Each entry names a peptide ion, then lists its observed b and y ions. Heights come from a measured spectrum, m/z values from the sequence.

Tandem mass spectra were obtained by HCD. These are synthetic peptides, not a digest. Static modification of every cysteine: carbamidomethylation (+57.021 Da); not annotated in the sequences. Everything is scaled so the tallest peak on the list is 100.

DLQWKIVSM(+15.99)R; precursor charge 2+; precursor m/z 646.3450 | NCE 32
- <mz>1063.572</mz><i>10.2</i> [y8]
- <mz>970.536</mz><i>1.9</i> [b8]
- <mz>935.513</mz><i>72.0</i> [y7]
- <mz>883.504</mz><i>10.0</i> [b7]
- <mz>784.435</mz><i>20.9</i> [b6]
- <mz>749.434</mz><i>79.2</i> [y6]
- <mz>671.351</mz><i>3.4</i> [b5]
- <mz>621.339</mz><i>94.5</i> [y5]
- <mz>588.832</mz><i>40.6</i> [y9^2+]
- <mz>543.256</mz><i>28.8</i> [b4]
- <mz>532.289</mz><i>26.0</i> [y8^2+]
- <mz>508.255</mz><i>53.3</i> [y4]
- <mz>468.260</mz><i>24.9</i> [y7^2+]
- <mz>409.186</mz><i>32.7</i> [y3]
- <mz>375.221</mz><i>5.6</i> [y6^2+]
- <mz>357.177</mz><i>100.0</i> [b3]
- <mz>322.154</mz><i>4.0</i> [y2]
- <mz>229.118</mz><i>57.0</i> [b2]
- <mz>175.119</mz><i>15.4</i> [y1]

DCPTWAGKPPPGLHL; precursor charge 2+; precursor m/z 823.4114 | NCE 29
- <mz>1377.662</mz><i>4.1</i> [b13]
- <mz>1370.758</mz><i>5.3</i> [y13]
- <mz>1273.705</mz><i>3.8</i> [y12]
- <mz>1172.657</mz><i>10.8</i> [y11]
- <mz>986.578</mz><i>23.6</i> [y10]
- <mz>915.541</mz><i>21.3</i> [y9]
- <mz>858.520</mz><i>4.2</i> [y8]
- <mz>765.898</mz><i>17.7</i> [y14^2+]
- <mz>757.864</mz><i>15.9</i> [b14^2+]
- <mz>731.282</mz><i>5.7</i> [b6]
- <mz>730.425</mz><i>100.0</i> [y7]
- <mz>685.883</mz><i>34.5</i> [y13^2+]
- <mz>633.372</mz><i>23.0</i> [y6]
- <mz>586.832</mz><i>6.3</i> [y11^2+]
- <mz>536.319</mz><i>10.8</i> [y5]
- <mz>474.165</mz><i>10.8</i> [b4]
- <mz>276.065</mz><i>29.7</i> [b2]
- <mz>269.161</mz><i>26.2</i> [y2]
- <mz>132.102</mz><i>6.4</i> [y1]

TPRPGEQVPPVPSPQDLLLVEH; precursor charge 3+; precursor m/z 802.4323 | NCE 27
- <mz>1540.837</mz><i>4.9</i> [y14]
- <mz>1443.784</mz><i>9.2</i> [y13]
- <mz>1346.731</mz><i>3.1</i> [y12]
- <mz>1342.711</mz><i>3.5</i> [b13]
- <mz>1247.663</mz><i>57.0</i> [y11]
- <mz>1158.627</mz><i>54.9</i> [b11]
- <mz>1150.610</mz><i>4.8</i> [y10]
- <mz>1063.578</mz><i>15.5</i> [y9]
- <mz>1059.558</mz><i>1.6</i> [b10]
- <mz>966.525</mz><i>2.2</i> [y8]
- <mz>962.505</mz><i>1.8</i> [b9]
- <mz>865.453</mz><i>100.0</i> [b8]
- <mz>838.467</mz><i>12.8</i> [y7]
- <mz>770.922</mz><i>80.3</i> [y14^2+]
- <mz>766.384</mz><i>16.9</i> [b7]
- <mz>723.440</mz><i>5.7</i> [y6]
- <mz>671.859</mz><i>3.7</i> [b13^2+]
- <mz>638.326</mz><i>3.3</i> [b6]
- <mz>628.343</mz><i>2.5</i> [b12^2+]
- <mz>624.335</mz><i>37.1</i> [y11^2+]
- <mz>610.356</mz><i>3.8</i> [y5]
- <mz>579.817</mz><i>38.6</i> [b11^2+]
- <mz>575.809</mz><i>4.5</i> [y10^2+]
- <mz>532.293</mz><i>42.4</i> [y9^2+]
- <mz>530.283</mz><i>24.9</i> [b10^2+]
- <mz>497.272</mz><i>4.2</i> [y4]
- <mz>481.756</mz><i>17.2</i> [b9^2+]
- <mz>433.230</mz><i>11.8</i> [b8^2+]
- <mz>384.188</mz><i>7.5</i> [y3]
- <mz>383.696</mz><i>7.8</i> [b7^2+]
- <mz>355.209</mz><i>1.5</i> [b3]
- <mz>285.119</mz><i>8.1</i> [y2]
- <mz>156.077</mz><i>12.0</i> [y1]

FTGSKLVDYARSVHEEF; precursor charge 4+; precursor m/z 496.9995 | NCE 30
- <mz>796.907</mz><i>4.7</i> [y13^2+]
- <mz>732.859</mz><i>23.6</i> [y12^2+]
- <mz>712.880</mz><i>7.5</i> [b13^2+]
- <mz>676.318</mz><i>19.7</i> [y11^2+]
- <mz>634.356</mz><i>3.3</i> [b6]
- <mz>626.783</mz><i>14.7</i> [y10^2+]
- <mz>613.307</mz><i>77.7</i> [y16^3+]
- <mz>607.304</mz><i>23.6</i> [b16^3+]
- <mz>579.625</mz><i>64.8</i> [y15^3+]
- <mz>569.270</mz><i>23.5</i> [y9^2+]
- <mz>564.290</mz><i>11.2</i> [b15^3+]
- <mz>561.230</mz><i>4.3</i> [y4]
- <mz>560.618</mz><i>7.9</i> [y14^3+]
- <mz>531.607</mz><i>7.0</i> [y13^3+]
- <mz>521.276</mz><i>9.3</i> [b14^3+]
- <mz>521.272</mz><i>9.3</i> [b5]
- <mz>506.261</mz><i>4.7</i> [b9^2+]
- <mz>424.171</mz><i>3.1</i> [y3]
- <mz>393.177</mz><i>2.5</i> [b4]
- <mz>295.129</mz><i>4.9</i> [y2]
- <mz>249.123</mz><i>20.4</i> [b2]
- <mz>166.086</mz><i>100.0</i> [y1]

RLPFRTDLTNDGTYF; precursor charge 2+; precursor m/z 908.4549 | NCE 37
- <mz>1546.717</mz><i>6.1</i> [y13]
- <mz>825.915</mz><i>4.2</i> [b14^2+]
- <mz>744.384</mz><i>6.3</i> [b13^2+]
- <mz>693.860</mz><i>9.4</i> [b12^2+]
- <mz>670.415</mz><i>3.2</i> [b5]
- <mz>665.349</mz><i>100.0</i> [b11^2+]
- <mz>607.836</mz><i>12.9</i> [b10^2+]
- <mz>550.814</mz><i>3.9</i> [b9^2+]
- <mz>514.314</mz><i>7.9</i> [b4]
- <mz>500.290</mz><i>2.3</i> [b8^2+]
- <mz>443.748</mz><i>83.3</i> [b7^2+]
- <mz>329.150</mz><i>18.3</i> [y2]
- <mz>270.192</mz><i>21.2</i> [b2]
- <mz>166.086</mz><i>10.2</i> [y1]

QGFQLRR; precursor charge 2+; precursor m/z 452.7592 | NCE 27
- <mz>730.399</mz><i>67.0</i> [b6]
- <mz>572.363</mz><i>10.4</i> [y4]
- <mz>388.730</mz><i>21.1</i> [y6^2+]
- <mz>365.703</mz><i>10.7</i> [b6^2+]
- <mz>360.219</mz><i>6.9</i> [y5^2+]
- <mz>333.156</mz><i>24.9</i> [b3]
- <mz>331.220</mz><i>3.4</i> [y2]
- <mz>186.087</mz><i>14.7</i> [b2]
- <mz>175.119</mz><i>100.0</i> [y1]

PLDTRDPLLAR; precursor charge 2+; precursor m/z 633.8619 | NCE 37
- <mz>1092.605</mz><i>4.8</i> [b10]
- <mz>1056.580</mz><i>0.3</i> [y9]
- <mz>1021.568</mz><i>5.1</i> [b9]
- <mz>908.484</mz><i>6.8</i> [b8]
- <mz>795.400</mz><i>1.7</i> [b7]
- <mz>698.347</mz><i>43.6</i> [b6]
- <mz>684.404</mz><i>7.8</i> [y6]
- <mz>585.336</mz><i>2.4</i> [y10^2+]
- <mz>583.320</mz><i>7.8</i> [b5]
- <mz>569.377</mz><i>100.0</i> [y5]
- <mz>528.793</mz><i>5.2</i> [y9^2+]
- <mz>511.287</mz><i>1.8</i> [b9^2+]
- <mz>472.324</mz><i>0.9</i> [y4]
- <mz>471.280</mz><i>95.1</i> [y8^2+]
- <mz>454.745</mz><i>3.5</i> [b8^2+]
- <mz>427.219</mz><i>0.8</i> [b4]
- <mz>420.756</mz><i>2.1</i> [y7^2+]
- <mz>398.203</mz><i>2.4</i> [b7^2+]
- <mz>359.240</mz><i>3.0</i> [y3]
- <mz>349.677</mz><i>2.5</i> [b6^2+]
- <mz>326.171</mz><i>7.2</i> [b3]
- <mz>285.192</mz><i>0.5</i> [y5^2+]
- <mz>246.156</mz><i>3.9</i> [y2]
- <mz>211.144</mz><i>8.9</i> [b2]
- <mz>175.119</mz><i>35.1</i> [y1]

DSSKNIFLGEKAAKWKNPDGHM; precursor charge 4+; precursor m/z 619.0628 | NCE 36
- <mz>1254.605</mz><i>2.6</i> [y11]
- <mz>1183.568</mz><i>3.0</i> [y10]
- <mz>1112.531</mz><i>3.3</i> [y9]
- <mz>1091.537</mz><i>2.1</i> [b10]
- <mz>1028.525</mz><i>2.3</i> [y18^2+]
- <mz>984.436</mz><i>10.9</i> [y8]
- <mz>962.494</mz><i>3.1</i> [b9]
- <mz>914.962</mz><i>9.4</i> [y16^2+]
- <mz>905.473</mz><i>4.3</i> [b8]
- <mz>841.428</mz><i>14.8</i> [y15^2+]
- <mz>838.444</mz><i>3.6</i> [b15^2+]
- <mz>798.356</mz><i>14.3</i> [y7]
- <mz>792.389</mz><i>23.7</i> [b7]
- <mz>784.886</mz><i>25.4</i> [y14^2+]
- <mz>756.375</mz><i>4.8</i> [y13^2+]
- <mz>745.404</mz><i>4.6</i> [b14^2+]
- <mz>729.711</mz><i>2.1</i> [b20^3+]
- <mz>728.718</mz><i>2.3</i> [y19^3+]
- <mz>710.704</mz><i>2.2</i> [b19^3+]
- <mz>691.854</mz><i>13.1</i> [y12^2+]
- <mz>686.019</mz><i>4.0</i> [y18^3+]
- <mz>670.261</mz><i>39.3</i> [y6]
- <mz>648.005</mz><i>2.5</i> [y17^3+]
- <mz>645.838</mz><i>3.6</i> [b12^2+]
- <mz>645.320</mz><i>63.1</i> [b6]
- <mz>640.011</mz><i>6.2</i> [b17^3+]
- <mz>627.806</mz><i>16.8</i> [y11^2+]
- <mz>610.320</mz><i>16.0</i> [b11^2+]
- <mz>610.310</mz><i>16.0</i> [y16^3+]
- <mz>601.997</mz><i>14.8</i> [b16^3+]
- <mz>592.287</mz><i>8.5</i> [y10^2+]
- <mz>561.287</mz><i>5.8</i> [y15^3+]
- <mz>559.298</mz><i>1.9</i> [b15^3+]
- <mz>556.769</mz><i>6.4</i> [y9^2+]
- <mz>556.218</mz><i>100.0</i> [y5]
- <mz>532.236</mz><i>31.8</i> [b5]
- <mz>523.593</mz><i>9.3</i> [y14^3+]
- <mz>492.721</mz><i>4.4</i> [y8^2+]
- <mz>461.571</mz><i>5.1</i> [y12^3+]
- <mz>459.166</mz><i>15.4</i> [y4]
- <mz>453.240</mz><i>1.8</i> [b8^2+]
- <mz>418.193</mz><i>14.2</i> [b4]
- <mz>399.682</mz><i>7.5</i> [y7^2+]
- <mz>396.698</mz><i>3.2</i> [b7^2+]
- <mz>344.139</mz><i>47.8</i> [y3]
- <mz>335.634</mz><i>2.5</i> [y6^2+]
- <mz>323.164</mz><i>2.1</i> [b6^2+]
- <mz>287.117</mz><i>32.8</i> [y2]
- <mz>278.613</mz><i>13.1</i> [y5^2+]
- <mz>203.066</mz><i>20.1</i> [b2]
- <mz>150.058</mz><i>39.9</i> [y1]

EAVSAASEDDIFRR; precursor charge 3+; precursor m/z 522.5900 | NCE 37
- <mz>1108.538</mz><i>0.9</i> [y9]
- <mz>1037.501</mz><i>1.8</i> [y8]
- <mz>950.469</mz><i>0.8</i> [y7]
- <mz>821.426</mz><i>2.3</i> [y6]
- <mz>718.860</mz><i>3.1</i> [y13^2+]
- <mz>706.399</mz><i>6.1</i> [y5]
- <mz>683.341</mz><i>20.7</i> [y12^2+]
- <mz>633.807</mz><i>100.0</i> [y11^2+]
- <mz>616.294</mz><i>1.2</i> [b7]
- <mz>591.373</mz><i>11.0</i> [y4]
- <mz>590.291</mz><i>45.3</i> [y10^2+]
- <mz>554.773</mz><i>57.3</i> [y9^2+]
- <mz>519.254</mz><i>27.6</i> [y8^2+]
- <mz>478.288</mz><i>3.1</i> [y3]
- <mz>475.738</mz><i>5.3</i> [y7^2+]
- <mz>458.225</mz><i>0.5</i> [b5]
- <mz>411.217</mz><i>13.9</i> [y6^2+]
- <mz>353.703</mz><i>39.5</i> [y5^2+]
- <mz>331.220</mz><i>1.7</i> [y2]
- <mz>300.155</mz><i>1.8</i> [b3]
- <mz>296.190</mz><i>34.3</i> [y4^2+]
- <mz>239.648</mz><i>0.8</i> [y3^2+]
- <mz>201.087</mz><i>25.2</i> [b2]
- <mz>175.119</mz><i>29.1</i> [y1]